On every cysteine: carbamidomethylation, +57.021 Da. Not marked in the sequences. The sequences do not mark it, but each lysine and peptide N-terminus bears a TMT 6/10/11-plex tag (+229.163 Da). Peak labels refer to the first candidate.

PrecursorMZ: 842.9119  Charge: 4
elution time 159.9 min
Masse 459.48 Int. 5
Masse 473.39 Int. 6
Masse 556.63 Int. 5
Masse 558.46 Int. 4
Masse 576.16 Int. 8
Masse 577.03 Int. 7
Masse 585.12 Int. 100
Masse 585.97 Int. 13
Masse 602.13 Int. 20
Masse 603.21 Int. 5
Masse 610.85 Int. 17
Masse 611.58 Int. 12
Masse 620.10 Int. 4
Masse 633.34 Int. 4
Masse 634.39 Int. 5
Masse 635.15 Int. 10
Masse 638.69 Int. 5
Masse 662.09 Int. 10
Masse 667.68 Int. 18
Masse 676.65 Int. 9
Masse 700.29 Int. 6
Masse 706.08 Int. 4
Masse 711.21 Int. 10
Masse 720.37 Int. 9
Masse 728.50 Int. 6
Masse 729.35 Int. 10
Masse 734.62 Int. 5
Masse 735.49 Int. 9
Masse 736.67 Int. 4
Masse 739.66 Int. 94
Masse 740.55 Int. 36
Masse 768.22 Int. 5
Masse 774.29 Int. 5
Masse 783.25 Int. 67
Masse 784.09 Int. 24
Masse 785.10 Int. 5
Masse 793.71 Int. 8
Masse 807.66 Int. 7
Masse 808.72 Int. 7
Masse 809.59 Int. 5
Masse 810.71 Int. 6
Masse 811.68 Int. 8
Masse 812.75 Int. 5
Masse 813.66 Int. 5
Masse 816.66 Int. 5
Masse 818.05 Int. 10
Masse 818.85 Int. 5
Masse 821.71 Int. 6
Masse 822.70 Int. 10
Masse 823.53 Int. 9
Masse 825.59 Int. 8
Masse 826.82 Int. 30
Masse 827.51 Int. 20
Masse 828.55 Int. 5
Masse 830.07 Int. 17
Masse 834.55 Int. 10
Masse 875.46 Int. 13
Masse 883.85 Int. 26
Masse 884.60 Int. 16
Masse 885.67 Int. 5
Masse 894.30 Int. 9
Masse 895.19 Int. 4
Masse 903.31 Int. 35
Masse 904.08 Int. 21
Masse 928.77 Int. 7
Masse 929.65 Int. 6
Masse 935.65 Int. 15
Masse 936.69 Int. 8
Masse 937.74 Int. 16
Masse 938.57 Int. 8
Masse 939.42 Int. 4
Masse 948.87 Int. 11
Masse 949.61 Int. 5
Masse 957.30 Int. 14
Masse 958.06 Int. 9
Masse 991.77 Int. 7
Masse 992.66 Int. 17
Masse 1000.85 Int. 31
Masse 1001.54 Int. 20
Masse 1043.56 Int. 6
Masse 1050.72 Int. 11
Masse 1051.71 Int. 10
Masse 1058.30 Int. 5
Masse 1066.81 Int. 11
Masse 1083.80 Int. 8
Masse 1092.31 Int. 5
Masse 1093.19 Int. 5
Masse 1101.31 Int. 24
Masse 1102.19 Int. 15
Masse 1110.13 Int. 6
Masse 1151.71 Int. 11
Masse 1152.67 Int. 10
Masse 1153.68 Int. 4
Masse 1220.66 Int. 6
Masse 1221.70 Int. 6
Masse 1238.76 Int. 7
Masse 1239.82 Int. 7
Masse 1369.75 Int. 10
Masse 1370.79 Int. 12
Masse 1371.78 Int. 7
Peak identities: 473.39 y2 +PK; 585.12 y8++; 739.66 y11++ +PLV; 783.25 y12++ +S; 826.82 y13++ +S; 883.85 y14++ +N; 957.30 y15++ +M[Oxidation]; 1000.85 y16++ +S; 711.21 y17+++ +M; 735.49 b5; 935.65 b7 +SL; 1050.72 b8 +D; 1151.71 b9 +T; 1238.76 b10 +S; 1369.75 b11 +M; 903.31 b15++; 1101.31 b19++; 1220.66 b10-H2O; 736.67 b5 isotope; 936.69 b7 isotope; 1239.82 b10 isotope
Possible peptides:
1. LGSTFSLDTSMSM[Oxidation]NSSPLVGPECDHPK (prob. 0.55)
2. LGSTFSLDTSM[Oxidation]SMNSSPLVGPECDHPK (prob. 0.40)
The site of the modification is ambiguous.
Species: Homo sapiens; Neutral mass: 3367.618 Da

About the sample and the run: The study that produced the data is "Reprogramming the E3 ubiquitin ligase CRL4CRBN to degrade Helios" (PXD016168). Sample from Homo sapiens. Enzyme: trypsin. Tandem mass spectra were obtained on Orbitrap Fusion Lumos by means of CID fragmentation. Fragments were measured at unit resolution, so match them within 0.5 m/z.